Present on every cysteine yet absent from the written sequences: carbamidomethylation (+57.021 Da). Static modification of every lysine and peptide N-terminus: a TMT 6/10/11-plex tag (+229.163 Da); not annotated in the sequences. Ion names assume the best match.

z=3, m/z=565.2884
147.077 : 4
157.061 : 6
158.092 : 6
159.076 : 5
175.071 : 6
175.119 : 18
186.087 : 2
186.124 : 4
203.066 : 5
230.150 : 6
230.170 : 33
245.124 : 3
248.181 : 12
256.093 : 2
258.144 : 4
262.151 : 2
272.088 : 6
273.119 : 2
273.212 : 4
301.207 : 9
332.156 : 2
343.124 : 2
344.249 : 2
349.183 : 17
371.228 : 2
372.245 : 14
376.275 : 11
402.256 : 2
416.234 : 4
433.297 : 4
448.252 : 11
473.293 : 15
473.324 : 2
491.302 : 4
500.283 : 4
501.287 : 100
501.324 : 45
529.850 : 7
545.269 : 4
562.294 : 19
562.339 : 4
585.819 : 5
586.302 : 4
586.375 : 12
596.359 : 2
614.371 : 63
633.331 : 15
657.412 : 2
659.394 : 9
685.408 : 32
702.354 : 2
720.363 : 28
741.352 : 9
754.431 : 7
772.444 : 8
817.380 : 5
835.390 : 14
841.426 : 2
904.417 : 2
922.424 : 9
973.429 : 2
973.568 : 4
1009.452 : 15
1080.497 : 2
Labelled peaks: b(3) 501.287; b(4) 614.371; cleaved tag 230.170; b(5) 685.408; y(7) 720.363; y(5) 562.294; y(1) 175.119; y(3) 349.183; y(6) 633.331; a(3) 473.293; y(10) 1009.452; b(2) 372.245; y(8) 835.390; a(4) 586.375; y(4) 448.252; b(1) 301.207; y(9) 922.424; b(6) 772.444; b(6)-H2O 754.431; y(1)-NH3 158.092; SS internal 175.071; SS-H2O internal 157.061; AS internal 159.076; SD internal 203.066; y(8)-H2O 817.380; y(5)-NH3 545.269; a(1) 273.212; SS-CO internal 147.077; y(2)-NH3 245.124; b(4)-H2O 596.359; y(3)-NH3 332.156; y(2) 262.151; AN internal 186.087; SAN internal 273.119; a(2) 344.249; y(9)-H2O 904.417; y(7)-H2O 702.354; y(11) 1080.497; a(5) 657.412
Top hit: AAEIASSDSANVSSR (confidence 99%)
PTMs: only the fixed ones
Chemical formula: C65[13C]4H117N20[15N]O28
Monoisotopic mass: 1692.8481 Da
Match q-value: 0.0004
Measured neutral mass: 1692.843 Da
Order not fixed by the main ion series: none

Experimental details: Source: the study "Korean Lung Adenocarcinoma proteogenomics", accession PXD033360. Species: Homo sapiens. Conditions of this sample: material: lung tissue; clinical group: never-smoker lung adenocarcinoma without EGFR or ALK alteration; extract: tryptic peptides, high-pH reversed-phase fraction, global proteome; fraction: 17. Protein cleavage by trypsin. Setup: Q Exactive, HCD.